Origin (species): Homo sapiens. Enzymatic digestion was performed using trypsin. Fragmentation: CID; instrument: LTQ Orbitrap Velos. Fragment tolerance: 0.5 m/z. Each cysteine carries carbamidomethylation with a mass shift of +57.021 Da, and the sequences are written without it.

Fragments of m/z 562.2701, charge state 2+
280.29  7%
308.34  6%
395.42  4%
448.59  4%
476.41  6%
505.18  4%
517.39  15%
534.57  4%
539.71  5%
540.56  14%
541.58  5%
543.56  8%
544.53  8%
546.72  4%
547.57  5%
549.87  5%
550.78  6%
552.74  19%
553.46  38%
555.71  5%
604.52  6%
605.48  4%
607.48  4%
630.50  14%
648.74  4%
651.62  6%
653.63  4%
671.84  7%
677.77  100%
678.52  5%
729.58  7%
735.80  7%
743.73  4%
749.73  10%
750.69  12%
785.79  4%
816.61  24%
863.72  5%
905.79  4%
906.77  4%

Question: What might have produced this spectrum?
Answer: CFSVLGFCK[Label:13C(6)]
Reliability: 95%

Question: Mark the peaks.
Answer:
- 517.39: y4
- 630.50: y5
- 729.58: y6
- 816.61: y7
- 308.34: b2
- 395.42: b3
- 607.48: b5
- 476.41: b4-H2O
- 280.29: a2
- 553.46: p-H2O 2+

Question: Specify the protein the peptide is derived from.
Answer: X-ray repair cross-complementing protein 5 (XRCC5, P13010), residues 339 to 347.

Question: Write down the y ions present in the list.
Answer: y4, y5, y6 and y7.

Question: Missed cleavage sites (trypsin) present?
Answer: No missed sites.

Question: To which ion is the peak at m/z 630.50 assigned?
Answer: That peak, m/z 630.50, is y5: the last 5 residues (LGFCK), charge 1+.